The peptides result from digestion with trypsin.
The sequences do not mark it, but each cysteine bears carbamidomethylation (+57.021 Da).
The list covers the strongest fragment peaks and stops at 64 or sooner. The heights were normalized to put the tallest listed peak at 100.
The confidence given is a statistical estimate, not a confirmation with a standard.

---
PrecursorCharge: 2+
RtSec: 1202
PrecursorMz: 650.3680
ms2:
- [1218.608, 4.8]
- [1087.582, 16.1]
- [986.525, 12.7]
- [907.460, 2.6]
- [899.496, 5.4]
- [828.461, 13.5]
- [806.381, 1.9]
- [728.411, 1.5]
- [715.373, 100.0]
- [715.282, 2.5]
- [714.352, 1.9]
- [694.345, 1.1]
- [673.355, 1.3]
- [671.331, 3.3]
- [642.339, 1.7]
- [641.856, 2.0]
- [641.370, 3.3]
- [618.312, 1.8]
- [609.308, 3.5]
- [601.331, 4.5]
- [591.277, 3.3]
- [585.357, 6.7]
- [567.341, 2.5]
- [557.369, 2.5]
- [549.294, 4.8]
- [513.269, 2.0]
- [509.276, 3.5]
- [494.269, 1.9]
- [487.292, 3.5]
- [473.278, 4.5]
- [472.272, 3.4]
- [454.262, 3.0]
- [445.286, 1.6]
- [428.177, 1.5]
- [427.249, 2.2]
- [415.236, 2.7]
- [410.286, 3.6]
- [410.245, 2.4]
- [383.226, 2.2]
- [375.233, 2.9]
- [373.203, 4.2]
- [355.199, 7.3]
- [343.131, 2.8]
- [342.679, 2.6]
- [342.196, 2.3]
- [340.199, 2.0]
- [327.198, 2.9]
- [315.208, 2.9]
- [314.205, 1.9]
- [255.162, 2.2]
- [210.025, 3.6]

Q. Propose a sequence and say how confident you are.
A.
* VITSAIPGTVGER | 99%

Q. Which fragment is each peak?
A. 314.205: b3+, 355.199: int PGTV, 383.226: b4-H2O+, 454.262: b5-H2O+, 472.272: b5+, 557.369: a6+, 567.341: b6-H2O+, 585.357: b6+, 618.312: y6+, 641.370: precursor-H2O++, 641.856: precursor-NH3++, 715.373: y7+, 828.461: y8+, 899.496: y9+, 986.525: y10+, 1087.582: y11+

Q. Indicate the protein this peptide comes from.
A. Delta-1-pyrroline-5-carboxylate synthase (LOC104222627, A0A1U7WD69, Nicotiana sylvestris), residues 451 to 463 (other genes whose proteins hold it: 2).

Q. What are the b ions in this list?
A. b3, b5 and b6.